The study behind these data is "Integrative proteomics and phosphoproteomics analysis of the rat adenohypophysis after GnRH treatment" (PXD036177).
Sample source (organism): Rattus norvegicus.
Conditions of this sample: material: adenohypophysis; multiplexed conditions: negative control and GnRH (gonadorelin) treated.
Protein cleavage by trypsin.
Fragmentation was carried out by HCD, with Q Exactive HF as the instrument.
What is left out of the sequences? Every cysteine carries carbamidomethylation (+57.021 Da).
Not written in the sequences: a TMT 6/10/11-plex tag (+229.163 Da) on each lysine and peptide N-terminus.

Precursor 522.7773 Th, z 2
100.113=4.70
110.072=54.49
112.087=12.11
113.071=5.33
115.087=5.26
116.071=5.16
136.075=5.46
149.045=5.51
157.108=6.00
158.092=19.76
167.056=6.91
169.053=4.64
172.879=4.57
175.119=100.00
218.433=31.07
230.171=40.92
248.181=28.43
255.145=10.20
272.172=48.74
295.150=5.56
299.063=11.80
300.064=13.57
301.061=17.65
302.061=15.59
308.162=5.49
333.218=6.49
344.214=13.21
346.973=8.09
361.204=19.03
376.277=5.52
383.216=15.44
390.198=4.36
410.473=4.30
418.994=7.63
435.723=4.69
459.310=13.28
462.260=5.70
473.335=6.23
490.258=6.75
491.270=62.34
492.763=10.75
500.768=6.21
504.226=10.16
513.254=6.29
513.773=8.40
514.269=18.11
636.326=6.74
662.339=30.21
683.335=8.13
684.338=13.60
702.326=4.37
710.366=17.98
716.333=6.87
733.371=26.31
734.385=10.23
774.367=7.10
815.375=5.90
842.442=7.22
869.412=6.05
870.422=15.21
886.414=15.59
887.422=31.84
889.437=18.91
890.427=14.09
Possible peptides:
  MTAEAHR	likely, 80%
Neutral mass: 1043.540 Da
Labelled peaks: 175.12 -> y(1), 383.22 -> y(3), 684.34 -> y(6), 361.20 -> b(1), 462.26 -> b(2), 662.34 -> b(4), 733.37 -> b(5), 870.42 -> b(6), 435.72 -> b(6)(2+), 157.11 -> y(1)-18, 158.09 -> y(1)-17, 295.15 -> y(2)-17, 333.22 -> a(1), 842.44 -> a(6), 513.77 -> precursor-18(2+), 514.27 -> precursor-17(2+), 110.07 -> immonium H, 112.09 -> immonium R-17, 230.17 -> whole tag